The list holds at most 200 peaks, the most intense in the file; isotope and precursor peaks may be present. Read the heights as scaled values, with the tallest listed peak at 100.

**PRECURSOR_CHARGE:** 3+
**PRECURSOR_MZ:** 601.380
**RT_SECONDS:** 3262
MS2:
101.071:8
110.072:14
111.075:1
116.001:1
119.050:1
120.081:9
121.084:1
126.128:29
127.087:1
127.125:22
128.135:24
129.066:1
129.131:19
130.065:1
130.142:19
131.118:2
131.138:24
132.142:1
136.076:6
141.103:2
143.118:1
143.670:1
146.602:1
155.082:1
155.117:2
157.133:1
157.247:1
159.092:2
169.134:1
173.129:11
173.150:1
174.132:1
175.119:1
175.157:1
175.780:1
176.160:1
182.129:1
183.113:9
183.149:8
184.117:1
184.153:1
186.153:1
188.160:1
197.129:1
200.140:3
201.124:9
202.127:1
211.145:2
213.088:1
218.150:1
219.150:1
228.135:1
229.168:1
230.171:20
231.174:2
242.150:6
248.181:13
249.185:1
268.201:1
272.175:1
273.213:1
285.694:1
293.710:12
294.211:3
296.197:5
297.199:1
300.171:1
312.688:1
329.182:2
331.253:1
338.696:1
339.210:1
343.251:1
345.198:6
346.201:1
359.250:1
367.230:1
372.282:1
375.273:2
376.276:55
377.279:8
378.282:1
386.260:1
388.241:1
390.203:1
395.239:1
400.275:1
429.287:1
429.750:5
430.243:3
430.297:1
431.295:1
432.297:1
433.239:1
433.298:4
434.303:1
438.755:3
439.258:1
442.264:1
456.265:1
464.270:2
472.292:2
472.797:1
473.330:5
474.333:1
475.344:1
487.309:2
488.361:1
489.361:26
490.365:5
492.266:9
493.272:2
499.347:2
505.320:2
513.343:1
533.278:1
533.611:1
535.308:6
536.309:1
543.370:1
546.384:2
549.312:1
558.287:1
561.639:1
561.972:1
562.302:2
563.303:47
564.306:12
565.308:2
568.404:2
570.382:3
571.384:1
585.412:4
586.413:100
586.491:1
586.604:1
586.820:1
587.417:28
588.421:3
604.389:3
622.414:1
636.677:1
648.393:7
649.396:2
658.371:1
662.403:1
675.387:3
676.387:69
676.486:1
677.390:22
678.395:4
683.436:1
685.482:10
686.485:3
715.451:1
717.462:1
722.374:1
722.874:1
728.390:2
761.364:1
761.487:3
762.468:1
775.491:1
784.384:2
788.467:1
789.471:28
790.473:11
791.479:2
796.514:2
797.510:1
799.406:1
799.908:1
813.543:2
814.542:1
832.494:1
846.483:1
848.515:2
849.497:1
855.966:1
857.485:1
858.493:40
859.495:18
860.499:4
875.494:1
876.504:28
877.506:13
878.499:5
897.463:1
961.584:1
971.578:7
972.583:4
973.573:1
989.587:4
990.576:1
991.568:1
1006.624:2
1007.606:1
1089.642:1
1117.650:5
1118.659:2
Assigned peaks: 376.276 y1, 489.361 y2, 586.413 y3, 293.710 y3^2+, 685.482 y4, 813.543 y5, 345.198 b1, 492.266 b2, 563.303 b3, 676.387 b4, 789.471 b5, 876.504 b6, 989.587 b7, 1117.650 b8, 359.250 y1-NH3, 568.404 y3-H2O, 796.514 y5-NH3, 658.371 b4-H2O, 858.493 b6-H2O, 971.578 b7-H2O, 464.270 a2, 535.308 a3, 648.393 a4, 848.515 a6, 169.134 VP-CO internal, 173.129 LS-CO internal, 183.113 LS-H2O internal, 183.149 PL-CO internal, 197.129 VP internal, 200.140 QV-CO internal, 201.124 LS internal, 211.145 PL internal, 228.135 QV internal, 242.150 LQ internal, 329.182 SLQ internal, 442.264 LSLQ internal, 101.071 imm Q, 120.081 imm F, 230.171 whole tag, 126.128 tag reporter, 127.125 tag reporter, 128.135 tag reporter, 129.131 tag reporter, 130.142 tag reporter, 131.138 tag reporter, 121.084 imm F iso1, 132.142 tag reporter iso1, 174.132 LS-CO internal iso1, 184.117 LS-H2O internal iso1, 184.153 PL-CO internal iso1, 202.127 LS internal iso1, 231.174 whole tag iso1, 294.211 y3^2+ iso1, 346.201 b1 iso1, 377.279 y1 iso1, 378.282 y1 iso2, 490.365 y2 iso1, 493.272 b2 iso1, 536.309 a3 iso1, 564.306 b3 iso1, 565.308 b3 iso2, 649.396 a4 iso1, 677.390 b4 iso1, 678.395 b4 iso2, 686.485 y4 iso1, 790.473 b5 iso1, 791.479 b5 iso2, 797.510 y5-NH3 iso1, 814.542 y5 iso1, 859.495 b6-H2O iso1, 860.499 b6-H2O iso2, 877.506 b6 iso1, 972.583 b7-H2O iso1, 1118.659 b8 iso1
Suggested sequence: [TMT6plex]-DFALLSLQVPLK[TMT6plex]
Certainty: 0.99
Calculated monoisotopic mass: 1801.1119 Da
Share of listed intensity explained: 79%
Bond coverage: 11 of 11
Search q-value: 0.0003
Measured neutral mass: 1801.118 Da
Order not fixed by the main ion series: none

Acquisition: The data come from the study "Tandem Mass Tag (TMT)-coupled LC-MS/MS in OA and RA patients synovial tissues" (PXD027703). The biological source of the sample is Homo sapiens. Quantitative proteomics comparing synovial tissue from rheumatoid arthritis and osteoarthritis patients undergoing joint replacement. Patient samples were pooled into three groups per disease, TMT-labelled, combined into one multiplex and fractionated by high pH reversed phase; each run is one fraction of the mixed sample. Sample details: run type: fraction series; material: synovial tissue; mixed groups: rheumatoid arthritis pools and osteoarthritis pools; extract: high pH reversed-phase peptide fraction. The protein sample was treated with trypsin for digestion. Instrument and fragmentation method: Q Exactive, HCD.